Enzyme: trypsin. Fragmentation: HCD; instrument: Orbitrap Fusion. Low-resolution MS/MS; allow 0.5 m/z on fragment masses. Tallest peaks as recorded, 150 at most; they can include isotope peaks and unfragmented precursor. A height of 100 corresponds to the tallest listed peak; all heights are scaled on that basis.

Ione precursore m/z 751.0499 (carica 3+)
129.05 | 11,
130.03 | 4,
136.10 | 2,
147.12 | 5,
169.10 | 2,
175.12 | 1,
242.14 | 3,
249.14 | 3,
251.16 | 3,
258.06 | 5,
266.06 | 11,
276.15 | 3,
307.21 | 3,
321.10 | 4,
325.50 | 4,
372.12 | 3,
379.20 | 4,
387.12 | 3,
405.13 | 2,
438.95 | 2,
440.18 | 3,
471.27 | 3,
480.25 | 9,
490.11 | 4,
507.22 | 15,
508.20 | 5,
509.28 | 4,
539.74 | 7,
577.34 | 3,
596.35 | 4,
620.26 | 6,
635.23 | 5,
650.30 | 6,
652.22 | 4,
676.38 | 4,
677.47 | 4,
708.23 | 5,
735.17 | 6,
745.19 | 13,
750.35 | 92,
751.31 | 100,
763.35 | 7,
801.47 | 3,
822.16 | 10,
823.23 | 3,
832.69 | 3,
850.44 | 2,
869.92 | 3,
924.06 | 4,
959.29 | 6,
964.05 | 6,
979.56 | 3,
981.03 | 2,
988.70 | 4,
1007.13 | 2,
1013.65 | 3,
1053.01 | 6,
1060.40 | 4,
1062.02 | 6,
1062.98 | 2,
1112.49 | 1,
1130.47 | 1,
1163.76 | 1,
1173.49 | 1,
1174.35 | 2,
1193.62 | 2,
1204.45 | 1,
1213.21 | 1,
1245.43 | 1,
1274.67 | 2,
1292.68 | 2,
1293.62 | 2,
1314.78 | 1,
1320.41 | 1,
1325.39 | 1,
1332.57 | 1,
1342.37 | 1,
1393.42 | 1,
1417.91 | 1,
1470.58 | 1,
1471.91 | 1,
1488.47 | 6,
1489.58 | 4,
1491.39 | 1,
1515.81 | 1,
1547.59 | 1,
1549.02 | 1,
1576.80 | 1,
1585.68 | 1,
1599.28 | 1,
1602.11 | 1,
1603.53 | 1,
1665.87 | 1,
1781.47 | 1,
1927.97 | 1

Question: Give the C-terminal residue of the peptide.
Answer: It is lysine (K).

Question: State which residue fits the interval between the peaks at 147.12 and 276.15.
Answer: Gap of 129.03 observed, consistent with residue mass 129.04 for glutamate (E).

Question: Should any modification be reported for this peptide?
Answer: Modifications to report: none.

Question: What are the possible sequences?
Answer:
1. KPVSTHLPFALTHSSAGDEEK, 0.99

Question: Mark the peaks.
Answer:
- y1-H2O, 129.05
- y8, 822.16
- y9²⁺, 480.25
- b7, 763.35
- b10²⁺, 539.74
- y7, 735.17
- y18²⁺, 964.05
- y14, 1488.47
- y20²⁺, 1062.02
- y9, 959.29
- b6, 650.30
- b20²⁺, 1053.01
- y2-H2O, 258.06
- y20³⁺, 708.23
- y1, 147.12
- b19²⁺, 988.70
- y14+i, 1489.58
- b18²⁺, 924.06
- y10, 1060.40
- b6²⁺, 325.50
- b11²⁺, 596.35
- b3-H2O, 307.21
- y2, 276.15
- y16²⁺, 869.92
- y8+i, 823.23
- y15²⁺, 801.47
- y19²⁺, 1013.65
- y3-H2O, 387.12
- b12-H2O, 1274.67
- y3, 405.13
- b12, 1292.68
- y11, 1173.49
- y14-H2O, 1470.58
- b15-H2O, 1585.68

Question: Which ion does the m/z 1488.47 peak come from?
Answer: At m/z 1488.47 the ion is y14, which denotes the last 14 residues (PFALTHSSAGDEEK), charge 1+.

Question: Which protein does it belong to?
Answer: Dehydrogenase/reductase (SDR family) member 12 (XELAEV_18013669mg, A0A974DQB8), residues 284 to 304.